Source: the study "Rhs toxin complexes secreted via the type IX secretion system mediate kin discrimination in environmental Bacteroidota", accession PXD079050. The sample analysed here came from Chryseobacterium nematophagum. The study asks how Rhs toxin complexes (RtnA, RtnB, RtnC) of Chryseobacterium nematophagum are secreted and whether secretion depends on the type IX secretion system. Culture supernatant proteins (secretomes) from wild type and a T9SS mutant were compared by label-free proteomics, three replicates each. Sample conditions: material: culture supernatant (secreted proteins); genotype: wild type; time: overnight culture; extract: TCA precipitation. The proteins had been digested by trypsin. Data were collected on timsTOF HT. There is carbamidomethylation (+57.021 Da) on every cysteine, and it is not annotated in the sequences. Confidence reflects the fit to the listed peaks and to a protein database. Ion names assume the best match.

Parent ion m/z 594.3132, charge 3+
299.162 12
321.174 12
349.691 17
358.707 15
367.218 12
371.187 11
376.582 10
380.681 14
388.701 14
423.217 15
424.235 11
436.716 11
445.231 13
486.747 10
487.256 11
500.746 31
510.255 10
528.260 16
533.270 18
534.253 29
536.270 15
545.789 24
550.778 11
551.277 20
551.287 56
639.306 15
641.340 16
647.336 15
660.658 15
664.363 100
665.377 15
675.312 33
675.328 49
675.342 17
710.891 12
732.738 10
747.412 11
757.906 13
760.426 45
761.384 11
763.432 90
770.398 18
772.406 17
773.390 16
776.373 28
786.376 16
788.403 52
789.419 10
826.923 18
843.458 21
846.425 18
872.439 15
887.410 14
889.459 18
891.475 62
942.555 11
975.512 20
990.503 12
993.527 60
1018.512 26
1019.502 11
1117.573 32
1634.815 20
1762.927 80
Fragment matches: y3 (423.22) | y4 (551.29) | y5 (664.36) | y6 (763.43) | y8 (993.53) | y13++ (826.92) | b4 (528.26) | b5 (675.33) | b6 (788.40) | b7 (889.46) | b7++ (445.23) | b8 (1018.51) | b9 (1117.57) | b13 (1634.82) | y4-H2O (533.27) | y4-NH3 (534.25) | y5-NH3 (647.34) | y8-H2O (975.51) | b4-H2O (510.26) | b6-H2O (770.40) | b7-NH3 (872.44) | b7-NH3++ (436.72) | b8-H2O++ (500.75) | b9-NH3++ (550.78) | a8 (990.50)
Best hit: KHFDFLTEVIQEFK (secure)
Modifications: none | Theoretical neutral mass: 1779.9196 Da | Explained intensity: 51% | Bonds covered: 10 of 13 | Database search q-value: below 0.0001 | Species: Chryseobacterium nematophagum | Observed mass: 1779.918 Da